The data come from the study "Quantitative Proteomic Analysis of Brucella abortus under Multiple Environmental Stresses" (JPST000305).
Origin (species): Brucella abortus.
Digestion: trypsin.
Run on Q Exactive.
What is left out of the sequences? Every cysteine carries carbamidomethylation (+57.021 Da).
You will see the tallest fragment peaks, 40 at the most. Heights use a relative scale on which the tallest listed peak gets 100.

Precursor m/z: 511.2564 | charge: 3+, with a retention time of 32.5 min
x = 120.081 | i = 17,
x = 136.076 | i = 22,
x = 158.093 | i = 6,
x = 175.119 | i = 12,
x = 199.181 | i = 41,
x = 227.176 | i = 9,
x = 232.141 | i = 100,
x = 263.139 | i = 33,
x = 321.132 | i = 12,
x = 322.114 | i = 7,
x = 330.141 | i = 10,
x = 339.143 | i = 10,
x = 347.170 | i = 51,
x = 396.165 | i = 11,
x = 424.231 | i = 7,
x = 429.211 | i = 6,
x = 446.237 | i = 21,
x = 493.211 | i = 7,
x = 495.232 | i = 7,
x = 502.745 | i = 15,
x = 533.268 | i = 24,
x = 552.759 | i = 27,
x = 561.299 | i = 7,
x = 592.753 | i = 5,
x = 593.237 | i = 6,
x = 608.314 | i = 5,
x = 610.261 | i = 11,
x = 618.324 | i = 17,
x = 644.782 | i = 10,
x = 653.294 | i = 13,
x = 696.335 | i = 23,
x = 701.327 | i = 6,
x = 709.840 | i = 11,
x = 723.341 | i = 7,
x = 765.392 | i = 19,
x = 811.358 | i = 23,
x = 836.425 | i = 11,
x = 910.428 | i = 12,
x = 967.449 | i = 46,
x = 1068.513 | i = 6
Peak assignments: 232.141 = y2 | 347.170 = y3 | 967.449 = y9 | 199.181 = a2 | 552.759 = y10++ | 533.268 = y5 | 811.358 = y7 | 696.335 = y6 | 136.076 = immonium Y | 446.237 = y4 | 653.294 = y12++ | 175.119 = y1 | 910.428 = y8 | 321.132 = internal SNH-H2O | 709.840 = y13++ | 396.165 = internal SNHG | 836.425 = b8 | 330.141 = y3-NH3 | 644.782 = y12-NH3++ | 339.143 = internal SNH | 227.176 = b2 | 158.093 = y1-NH3 | 1068.513 = b10-H2O | 429.211 = y4-NH3 | 701.327 = y13-NH3++
Interpretation: ILSNHGVDYSVN(deam)GR, high, 99%
Mods: deamidation on N12
Calculated mass: 1530.7427 Da
Share of listed intensity explained: 75%
Backbone bonds with an ion: 12 of 13
Protein: UDP-N-acetylglucosamine 1-carboxyvinyltransferase (murA, Q57F97)
Residues: 56-69
Precursor neutral mass: 1530.747 Da
Residues whose order the peaks leave open: S3-N4